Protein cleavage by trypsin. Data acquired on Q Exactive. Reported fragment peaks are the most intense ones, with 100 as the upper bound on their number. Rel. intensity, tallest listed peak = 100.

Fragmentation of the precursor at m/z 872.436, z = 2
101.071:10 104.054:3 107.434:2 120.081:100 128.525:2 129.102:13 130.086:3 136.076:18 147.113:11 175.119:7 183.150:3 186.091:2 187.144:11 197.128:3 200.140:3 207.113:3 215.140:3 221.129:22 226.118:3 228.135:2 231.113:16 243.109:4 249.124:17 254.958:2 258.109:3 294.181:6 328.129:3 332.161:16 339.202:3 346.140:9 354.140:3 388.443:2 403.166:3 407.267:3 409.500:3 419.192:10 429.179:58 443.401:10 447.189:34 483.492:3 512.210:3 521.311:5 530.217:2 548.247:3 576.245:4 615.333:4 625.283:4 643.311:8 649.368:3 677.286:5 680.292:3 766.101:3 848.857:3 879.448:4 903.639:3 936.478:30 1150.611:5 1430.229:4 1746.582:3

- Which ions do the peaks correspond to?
  147.113 is y1; 294.181 is y2; 407.267 is y3; 521.311 is y4; 649.368 is y5; 879.448 is y7; 936.478 is y8; 1150.611 is y10; 346.140 is b3; 447.189 is b4; 129.102 is y1-H2O; 130.086 is y1-NH3; 328.129 is b3-H2O; 429.179 is b4-H2O; 576.245 is b5-H2O; 677.286 is b6-H2O; 419.192 is a4; 187.144 is TI-CO internal; 197.128 is TI-H2O internal; 200.140 is NL-CO internal; 215.140 is TI internal; 221.129 is FT-CO internal; 228.135 is NL internal; 231.113 is FT-H2O internal; 243.109 is QN internal; 249.124 is FT internal; 258.109 is EQ internal; 101.071 is immonium Q; 120.081 is immonium F

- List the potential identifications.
  (pyro)-QSFTFTIGTEQNLFK
Est. probability: 0.99

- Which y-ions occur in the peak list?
  y1, y2, y3, y4, y5, y7, y8 and y10.